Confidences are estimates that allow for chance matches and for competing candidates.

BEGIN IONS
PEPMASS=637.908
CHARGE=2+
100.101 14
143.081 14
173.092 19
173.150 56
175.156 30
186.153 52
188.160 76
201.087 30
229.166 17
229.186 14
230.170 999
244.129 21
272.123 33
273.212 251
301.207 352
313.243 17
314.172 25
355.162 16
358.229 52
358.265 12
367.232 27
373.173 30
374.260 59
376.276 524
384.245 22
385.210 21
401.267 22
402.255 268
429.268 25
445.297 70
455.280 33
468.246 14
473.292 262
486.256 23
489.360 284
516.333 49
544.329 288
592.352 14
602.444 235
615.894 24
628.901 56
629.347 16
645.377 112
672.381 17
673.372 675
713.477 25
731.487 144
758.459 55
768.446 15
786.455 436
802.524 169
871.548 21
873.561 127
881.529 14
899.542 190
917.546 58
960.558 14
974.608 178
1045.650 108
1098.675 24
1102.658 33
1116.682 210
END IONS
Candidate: [+229.1629]-ATAAELLK[+229.1629]
Est. probability: 99%
Other possibilities: none found
PTMs: a TMT 6/10/11-plex tag on the N-terminus and a TMT 6/10/11-plex tag on K8; Explained intensity: 86%; Cleavages seen: 7 of 7; Protein: Serine/threonine-protein kinase PAK 4 (PAK4, O96013); Observed mass: 1273.801 Da; Order not shown by the fragments: none
Interpreted peaks: 376.276 = y1+ +K[+229.1629], 489.360 = y2+ +L, 602.444 = y3+ +L, 731.487 = y4+ +E, 802.524 = y5+ +A, 873.561 = y6+ +A, 974.608 = y7+ +T, 301.207 = b1+ +[+229.1629]-A, 402.255 = b2+ +T, 473.292 = b3+ +A, 544.329 = b4+ +A, 673.372 = b5+ +E, 786.455 = b6+ +L, 899.542 = b7+ +L, 358.265 = y1-H2O+, 713.477 = y4-H2O+, 384.245 = b2-H2O+, 455.280 = b3-H2O+, 768.446 = b6-H2O+, 881.529 = b7-H2O+, 273.212 = a1+, 374.260 = a2+, 445.297 = a3+, 516.333 = a4+, 645.377 = a5+, 758.459 = a6+, 871.548 = a7+, 628.901 = p-H2O++, 143.081 = int(AA), 173.092 = int(TA), 201.087 = int(AE), 244.129 = int(TAA), 272.123 = int(AAE), 314.172 = int(AEL), 373.173 = int(TAAE), 385.210 = int(AAEL), 230.170 = whole tag

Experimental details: The sample is from Homo sapiens. Protease for the digest: trypsin.